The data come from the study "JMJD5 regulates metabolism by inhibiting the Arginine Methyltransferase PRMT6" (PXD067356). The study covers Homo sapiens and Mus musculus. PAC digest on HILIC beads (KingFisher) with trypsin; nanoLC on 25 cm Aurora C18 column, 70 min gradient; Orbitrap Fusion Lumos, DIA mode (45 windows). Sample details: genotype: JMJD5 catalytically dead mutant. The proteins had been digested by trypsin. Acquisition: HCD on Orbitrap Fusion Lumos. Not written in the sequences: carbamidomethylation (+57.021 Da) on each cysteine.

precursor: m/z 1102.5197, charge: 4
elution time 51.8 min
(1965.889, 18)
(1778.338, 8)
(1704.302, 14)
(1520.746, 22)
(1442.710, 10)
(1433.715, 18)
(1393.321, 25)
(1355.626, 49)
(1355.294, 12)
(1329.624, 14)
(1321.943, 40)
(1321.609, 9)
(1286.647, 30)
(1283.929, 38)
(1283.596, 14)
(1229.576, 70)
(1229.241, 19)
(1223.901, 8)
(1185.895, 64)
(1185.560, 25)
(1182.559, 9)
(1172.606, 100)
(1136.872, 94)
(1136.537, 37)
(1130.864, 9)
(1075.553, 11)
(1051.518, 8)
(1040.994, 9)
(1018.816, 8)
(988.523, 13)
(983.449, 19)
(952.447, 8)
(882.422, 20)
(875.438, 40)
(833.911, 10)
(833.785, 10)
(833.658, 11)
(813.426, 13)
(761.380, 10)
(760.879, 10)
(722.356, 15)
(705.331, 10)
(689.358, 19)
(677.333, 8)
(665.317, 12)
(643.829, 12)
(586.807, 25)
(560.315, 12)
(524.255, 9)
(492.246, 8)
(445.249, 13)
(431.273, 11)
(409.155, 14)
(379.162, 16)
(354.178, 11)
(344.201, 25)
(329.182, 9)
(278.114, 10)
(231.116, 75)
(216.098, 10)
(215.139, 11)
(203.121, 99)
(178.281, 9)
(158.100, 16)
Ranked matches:
1. MVLTNYMFPQQPRTEDVMFISDNESFNPSLWEEQRK: 0.99
Modifications: none | Monoisotopic mass: 4406.0446 Da | Explained intensity: 85% | Bonds covered: 20 of 35 | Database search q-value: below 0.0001 | From protein: Erbin (ERBIN, Q96RT1) | Observed mass: 4406.050 Da | Order taken from the database: M1-V2, P9-Q11, P12-I20, S21-D22, N23-E24, Q34-K36
Peak annotations: a2 203.12, internal LT 215.14, internal TN 216.10, b2 231.12, internal NY 278.11, internal LTN 329.18, b3 344.20, internal PQQ 354.18, internal TNY 379.16, internal NYM 409.16, y3 431.27, b4 445.25, internal LTNY 492.25, y4 560.32, y9++ 586.81, y10++ 643.83, y5 689.36, b6-NH3 705.33, b6 722.36, y12++ 760.88, y12++ M+1 761.38, y6 875.44, y14++ 882.42, y16++ 983.45, y7 988.52, y25+++ 1018.82, y8 1075.55, y28+++ 1136.54, y28+++ M+1 1136.87, y9 1172.61, y29+++ 1185.56, y29+++ M+1 1185.90, y30+++ 1229.24, y30+++ M+1 1229.58, y31+++ 1283.60, y31+++ M+1 1283.93, y10 1286.65, y32+++ 1321.61, y32+++ M+1 1321.94, y33+++ 1355.29, y33+++ M+1 1355.63, y11 1433.72, y12 1520.75, y28++ 1704.30, y16 1965.89